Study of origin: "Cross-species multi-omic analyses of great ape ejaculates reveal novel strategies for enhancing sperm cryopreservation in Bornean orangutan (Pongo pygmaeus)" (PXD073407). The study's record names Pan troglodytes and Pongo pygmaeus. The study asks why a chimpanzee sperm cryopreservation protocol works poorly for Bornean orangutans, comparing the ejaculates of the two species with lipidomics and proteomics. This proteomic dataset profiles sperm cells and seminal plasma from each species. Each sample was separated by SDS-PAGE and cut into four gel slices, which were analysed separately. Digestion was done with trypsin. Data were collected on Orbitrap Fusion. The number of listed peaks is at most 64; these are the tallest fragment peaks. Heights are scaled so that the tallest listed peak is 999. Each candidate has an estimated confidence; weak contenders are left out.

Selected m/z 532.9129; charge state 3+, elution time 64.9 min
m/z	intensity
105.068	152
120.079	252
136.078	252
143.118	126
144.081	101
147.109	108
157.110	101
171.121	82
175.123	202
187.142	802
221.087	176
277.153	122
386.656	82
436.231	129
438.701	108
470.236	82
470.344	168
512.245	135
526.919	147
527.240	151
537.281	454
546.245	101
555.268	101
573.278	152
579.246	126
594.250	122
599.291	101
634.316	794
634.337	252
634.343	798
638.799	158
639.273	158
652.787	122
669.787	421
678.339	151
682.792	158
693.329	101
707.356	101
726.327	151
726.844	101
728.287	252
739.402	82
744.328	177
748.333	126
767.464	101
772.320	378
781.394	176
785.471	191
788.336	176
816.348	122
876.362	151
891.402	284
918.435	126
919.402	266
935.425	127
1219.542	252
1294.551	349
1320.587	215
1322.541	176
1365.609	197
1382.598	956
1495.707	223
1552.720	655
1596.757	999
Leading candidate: TLYLADTFPTNFR with a calcium ion in place of two protons (+37.947 Da); the site is not settled
Probability correct: 90%
Lower-ranked matches: n/a
Neutral mass: 1595.717 Da
Annotation:
- immonium F, 120.08
- immonium Y, 136.08
- y1-H2O, 157.11
- a2, 187.14
- y3, 436.23
- p-H2O^3, 526.92
- p-NH3^3, 527.24
- y4, 537.28
- y5, 634.34
- y11-H2O^2, 682.79
- y6, 781.39
- b7, 816.35
- y10, 1219.54
- y11, 1382.60
- y12, 1495.71